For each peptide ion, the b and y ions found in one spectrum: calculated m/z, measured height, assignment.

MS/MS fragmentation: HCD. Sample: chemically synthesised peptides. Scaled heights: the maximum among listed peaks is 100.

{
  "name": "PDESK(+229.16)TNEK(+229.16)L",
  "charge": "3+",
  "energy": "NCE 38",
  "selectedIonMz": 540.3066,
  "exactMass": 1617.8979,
  "ions": [[132.102, 4, "y1"], [213.087, 65, "b2"], [342.130, 22, "b3"], [393.713, 25, "b5++"], [429.162, 8, "b4"], [444.237, 7, "b6++"], [489.360, 48, "y2"], [501.259, 7, "b7++"], [595.879, 24, "y6++"], [618.402, 47, "y3"], [639.395, 62, "y7++"], [703.916, 61, "y8++"], [732.445, 31, "y4"], [761.430, 100, "y9++"], [833.493, 29, "y5"]]
}

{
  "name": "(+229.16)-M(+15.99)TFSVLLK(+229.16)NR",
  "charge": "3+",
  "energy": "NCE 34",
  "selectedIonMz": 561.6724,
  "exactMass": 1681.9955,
  "ions": [[175.119, 24, "y1"], [289.162, 3, "y2"], [323.714, 3, "y3++"], [377.206, 5, "b1"], [380.256, 5, "y4++"], [436.798, 6, "y5++"], [478.253, 2, "b2"], [486.332, 5, "y6++"], [603.382, 100, "y8++"], [646.420, 6, "y3"], [653.906, 24, "y9++"], [712.354, 6, "b4"], [754.949, 10, "b9++"], [759.504, 3, "y4"], [811.422, 8, "b5"], [872.588, 3, "y5"], [924.506, 3, "b6"]]
}

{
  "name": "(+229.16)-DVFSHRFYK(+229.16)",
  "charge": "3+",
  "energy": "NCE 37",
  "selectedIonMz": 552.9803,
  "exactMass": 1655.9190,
  "ions": [[345.197, 60, "b1"], [376.276, 100, "y1"], [408.216, 12, "b5++"], [421.758, 16, "y4++"], [444.266, 37, "b2"], [486.267, 41, "b6++"], [490.287, 15, "y5++"], [533.803, 13, "y6++"], [539.339, 66, "y2"], [559.801, 9, "b7++"], [591.334, 41, "b3"], [607.338, 22, "y7++"], [641.333, 12, "b8++"], [656.872, 92, "y8++"], [678.366, 64, "b4"], [686.407, 93, "y3"], [815.425, 13, "b5"]]
}

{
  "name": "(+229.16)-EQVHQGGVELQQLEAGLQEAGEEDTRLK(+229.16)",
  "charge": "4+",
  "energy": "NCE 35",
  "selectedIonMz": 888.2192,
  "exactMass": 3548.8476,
  "ions": [[359.213, 6, "b1"], [362.203, 14, "b4++"], [373.758, 29, "y4++"], [376.276, 15, "y1"], [426.232, 26, "b5++"], [431.271, 3, "y5++"], [454.743, 18, "b6++"], [483.254, 55, "b7++"], [487.271, 19, "b2"], [489.360, 7, "y2"], [495.793, 5, "y6++"], [532.788, 36, "b8++"], [560.314, 1, "y7++"], [586.340, 36, "b3"], [597.309, 100, "b9++"], [624.343, 17, "y9++"], [645.461, 1, "y3"], [653.851, 36, "b10++"], [688.865, 10, "y10++"], [717.881, 35, "b11++"], [723.399, 41, "b4"], [746.509, 34, "y4"], [752.894, 16, "y11++"], [781.910, 28, "b12++"], [809.436, 11, "y12++"], [829.436, 4, "y20+++"], [837.947, 42, "y13++"], [838.452, 37, "b13++"], [851.457, 17, "b5"], [861.536, 5, "y5"], [873.465, 47, "y14++"], [902.973, 6, "b14++"], [908.479, 5, "b6"], [937.987, 41, "y15++"], [938.492, 37, "b15++"], [965.500, 8, "b7"], [967.003, 1, "b16++"], [990.578, 6, "y6"], [994.529, 28, "y16++"], [1058.558, 11, "y17++"], [1064.569, 10, "b8"], [1119.621, 3, "y7"], [1122.587, 6, "y18++"], [1176.642, 14, "y8"], [1179.129, 5, "y19++"], [1193.611, 14, "b9"], [1243.650, 4, "y20++"], [1247.679, 16, "y9"], [1306.695, 8, "b10"], [1350.206, 2, "y23++"], [1376.722, 12, "y10"], [1434.754, 5, "b11"], [1504.781, 7, "y11"], [1562.812, 1, "b12"], [1617.865, 2, "y12"], [1674.886, 6, "y13"], [1675.896, 5, "b13"], [1745.923, 4, "y14"], [1874.966, 2, "y15"], [1875.976, 2, "b15"]]
}

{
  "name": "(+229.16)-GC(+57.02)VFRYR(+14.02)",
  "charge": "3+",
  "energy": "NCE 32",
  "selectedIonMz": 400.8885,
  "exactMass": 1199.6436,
  "ions": [[189.135, 43, "y1"], [254.653, 3, "y3++"], [287.192, 10, "b1"], [328.187, 5, "y4++"], [352.198, 44, "y2"], [377.722, 6, "y5++"], [425.234, 28, "b5++"], [447.222, 100, "b2"], [457.737, 7, "y6++"], [506.765, 4, "b6++"], [546.291, 40, "b3"], [655.367, 2, "y4"], [693.359, 5, "b4"]]
}

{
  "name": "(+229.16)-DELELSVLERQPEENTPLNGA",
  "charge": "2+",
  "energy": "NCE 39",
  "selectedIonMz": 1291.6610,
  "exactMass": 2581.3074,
  "ions": [[261.119, 13, "y3"], [345.197, 79, "b1"], [471.256, 18, "y5"], [474.240, 97, "b2"], [587.324, 44, "b3"], [707.393, 16, "b10++"], [716.366, 100, "b4"], [771.422, 5, "b11++"], [829.450, 36, "b5"], [884.470, 14, "b13++"], [916.482, 37, "b6"], [948.991, 13, "b14++"], [1006.013, 28, "b15++"], [1015.551, 21, "b7"], [1056.536, 5, "b16++"], [1105.063, 4, "b17++"], [1128.635, 15, "b8"], [1218.626, 5, "b19++"], [1257.678, 7, "b9"], [1413.779, 6, "b10"]]
}

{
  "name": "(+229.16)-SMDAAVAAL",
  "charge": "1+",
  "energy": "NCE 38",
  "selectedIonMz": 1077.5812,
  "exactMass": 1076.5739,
  "ions": [[317.202, 19, "b1"], [448.243, 9, "b2"], [563.270, 100, "b3"], [634.307, 67, "b4"], [705.344, 78, "b5"], [804.412, 28, "b6"], [875.449, 14, "b7"], [946.487, 3, "b8"]]
}

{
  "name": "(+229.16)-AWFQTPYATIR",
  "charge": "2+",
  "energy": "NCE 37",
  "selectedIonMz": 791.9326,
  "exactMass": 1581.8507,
  "ions": [[175.119, 45, "y1"], [288.203, 7, "y2"], [301.207, 100, "b1"], [389.251, 5, "y3"], [460.288, 7, "y4"], [487.287, 36, "b2"], [623.351, 2, "y5"], [634.355, 31, "b3"], [720.404, 31, "y6"], [762.414, 38, "b4"], [821.452, 14, "y7"], [863.461, 42, "b5"], [949.510, 20, "y8"], [1096.579, 35, "y9"], [1123.577, 8, "b7"], [1194.615, 8, "b8"], [1282.658, 31, "y10"], [1295.662, 4, "b9"]]
}

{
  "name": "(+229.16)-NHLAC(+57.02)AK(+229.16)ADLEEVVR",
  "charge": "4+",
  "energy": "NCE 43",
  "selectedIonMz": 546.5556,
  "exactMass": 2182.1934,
  "ions": [[175.119, 23, "y1"], [241.140, 27, "b2++"], [274.187, 4, "y2"], [297.682, 14, "b3++"], [333.200, 9, "b4++"], [344.213, 61, "b1"], [373.256, 10, "y3"], [413.216, 3, "b5++"], [418.578, 2, "b7+++"], [480.599, 4, "b9+++"], [481.272, 100, "b2"], [502.298, 11, "y4"], [594.356, 5, "b3"], [631.341, 6, "y5"], [644.377, 4, "y9++"], [665.393, 4, "b4"], [679.896, 6, "y10++"], [720.395, 2, "b9++"], [744.425, 15, "y6"], [759.911, 7, "y11++"], [795.430, 9, "y12++"], [859.452, 4, "y7"], [930.489, 4, "y8"]]
}

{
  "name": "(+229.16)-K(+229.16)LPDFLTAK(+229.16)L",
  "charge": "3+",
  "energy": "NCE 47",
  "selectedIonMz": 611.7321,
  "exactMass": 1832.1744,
  "ions": [[294.218, 29, "b1++"], [350.760, 16, "b2++"], [399.286, 2, "b3++"], [456.800, 100, "b4++"], [489.360, 15, "y2"], [530.334, 15, "b5++"], [560.397, 13, "y3"], [586.876, 5, "b6++"], [587.428, 19, "b1"], [637.400, 2, "b7++"], [661.445, 16, "y4"], [700.512, 6, "b2"], [774.529, 4, "y5"], [912.592, 9, "b4"], [921.597, 4, "y6"], [1036.624, 1, "y7"], [1059.660, 2, "b5"], [1133.677, 3, "y8"]]
}